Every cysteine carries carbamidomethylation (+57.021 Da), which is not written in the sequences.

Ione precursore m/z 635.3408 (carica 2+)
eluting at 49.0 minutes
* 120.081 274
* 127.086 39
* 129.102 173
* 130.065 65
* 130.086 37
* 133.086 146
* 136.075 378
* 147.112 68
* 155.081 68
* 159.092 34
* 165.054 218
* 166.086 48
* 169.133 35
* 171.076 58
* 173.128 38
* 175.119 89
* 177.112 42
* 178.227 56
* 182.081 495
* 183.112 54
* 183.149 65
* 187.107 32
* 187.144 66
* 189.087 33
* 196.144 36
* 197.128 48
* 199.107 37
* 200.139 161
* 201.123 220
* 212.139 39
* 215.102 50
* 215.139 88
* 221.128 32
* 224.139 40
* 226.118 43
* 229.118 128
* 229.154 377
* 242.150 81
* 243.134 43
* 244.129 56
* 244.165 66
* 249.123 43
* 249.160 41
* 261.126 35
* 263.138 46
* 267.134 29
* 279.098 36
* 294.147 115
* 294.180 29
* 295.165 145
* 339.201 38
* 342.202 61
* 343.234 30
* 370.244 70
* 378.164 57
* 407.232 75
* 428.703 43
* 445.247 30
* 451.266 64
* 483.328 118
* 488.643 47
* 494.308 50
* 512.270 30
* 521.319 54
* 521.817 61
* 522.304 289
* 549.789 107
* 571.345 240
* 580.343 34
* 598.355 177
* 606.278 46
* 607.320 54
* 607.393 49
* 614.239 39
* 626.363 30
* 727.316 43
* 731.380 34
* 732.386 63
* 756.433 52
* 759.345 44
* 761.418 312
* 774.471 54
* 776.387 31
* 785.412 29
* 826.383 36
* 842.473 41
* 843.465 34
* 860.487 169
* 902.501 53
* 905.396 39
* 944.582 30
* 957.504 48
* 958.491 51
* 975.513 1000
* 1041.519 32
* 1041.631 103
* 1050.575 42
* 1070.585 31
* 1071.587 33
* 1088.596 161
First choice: KLQLDYVDLY (confidence 99%)
Molecular formula: C60H92N12O18
Calculated monoisotopic mass: 1268.6653 Da
Precursor mass error: +1.4 ppm
Intensity explained: 37%
Backbone bonds with an ion: 7 of 9
Protein match: Aldo-keto reductase family 1 member C4 (AKR1C4, P17516)
Location: 105-114
Protein's organism: Homo sapiens
Measured neutral mass: 1268.667 Da
Specificity: one end was not made by the enzyme
Stretches of unproven order: K1-Q3
Peak identities: imm(Y) (136.08); y1 (182.08); y2 (295.17); b3 (370.24); internal DYV (378.16); b4 (483.33); b5-H2O (580.34); b5 (598.36); b6 (761.42); b7-H2O (842.47); b7-NH3 (843.47); b7 (860.49); b8-H2O (957.50); b8-NH3 (958.49); b8 (975.51); b9-H2O (1070.59); b9-H2O isotope (1071.59); b9 (1088.60)

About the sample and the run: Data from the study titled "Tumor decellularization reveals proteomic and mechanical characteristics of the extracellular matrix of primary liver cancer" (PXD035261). The material is from Homo sapiens. Peptides were generated by digestion with trypsin. The spectra come from Orbitrap Fusion Lumos, and fragmentation was by HCD.